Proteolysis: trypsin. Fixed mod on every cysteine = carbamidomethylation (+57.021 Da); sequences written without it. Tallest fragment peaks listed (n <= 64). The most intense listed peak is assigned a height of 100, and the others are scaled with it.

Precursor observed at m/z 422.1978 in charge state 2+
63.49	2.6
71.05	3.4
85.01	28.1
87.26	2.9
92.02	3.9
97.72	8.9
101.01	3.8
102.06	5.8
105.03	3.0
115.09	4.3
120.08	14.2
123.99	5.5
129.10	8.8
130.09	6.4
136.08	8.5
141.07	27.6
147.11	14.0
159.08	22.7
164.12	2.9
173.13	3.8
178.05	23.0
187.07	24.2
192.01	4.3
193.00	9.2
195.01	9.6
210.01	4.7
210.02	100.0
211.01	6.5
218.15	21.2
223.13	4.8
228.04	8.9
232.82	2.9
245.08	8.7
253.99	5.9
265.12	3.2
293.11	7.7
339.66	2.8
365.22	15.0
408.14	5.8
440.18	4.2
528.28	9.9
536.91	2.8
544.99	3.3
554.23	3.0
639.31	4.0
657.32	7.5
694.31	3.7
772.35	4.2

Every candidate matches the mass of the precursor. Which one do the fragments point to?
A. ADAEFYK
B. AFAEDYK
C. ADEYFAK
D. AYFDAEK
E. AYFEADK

C

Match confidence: very high, 99%
Annotated peaks: 147.11 -> y1, 218.15 -> y2, 365.22 -> y3, 528.28 -> y4, 657.32 -> y5, 772.35 -> y6, 187.07 -> b2, 129.10 -> y1-H2O, 130.09 -> y1-NH3, 639.31 -> y5-H2O, 159.08 -> a2, 408.14 -> int DEY, 102.06 -> E immonium, 120.08 -> F immonium, 136.08 -> Y immonium